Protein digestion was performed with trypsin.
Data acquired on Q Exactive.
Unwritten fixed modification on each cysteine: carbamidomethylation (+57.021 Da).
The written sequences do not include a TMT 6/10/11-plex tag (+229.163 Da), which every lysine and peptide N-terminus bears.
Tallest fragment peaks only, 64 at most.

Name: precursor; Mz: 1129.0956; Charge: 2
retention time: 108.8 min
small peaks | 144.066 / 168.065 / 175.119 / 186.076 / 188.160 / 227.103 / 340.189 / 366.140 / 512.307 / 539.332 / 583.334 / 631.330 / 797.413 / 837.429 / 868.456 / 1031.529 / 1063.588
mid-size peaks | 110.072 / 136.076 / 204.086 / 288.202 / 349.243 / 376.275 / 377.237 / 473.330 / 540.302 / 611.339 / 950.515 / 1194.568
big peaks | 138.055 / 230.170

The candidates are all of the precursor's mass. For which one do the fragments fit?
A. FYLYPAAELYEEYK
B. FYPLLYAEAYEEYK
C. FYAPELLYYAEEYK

C. Per candidate, the matched b and y ions number 5 for A, 6 for B and 12 for C.

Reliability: 0.99
Matched peaks:
y1 376.275
y2 539.332
y4 797.413
y5 868.456
y6 1031.529
y7 1194.568
b1 377.237
b2 540.302
b3 611.339
b5 837.429
b6 950.515
b7 1063.588
a1 349.243
a2 512.307
a3 583.334
int. PE 227.103
Imm-Y 136.076
whole tag 230.170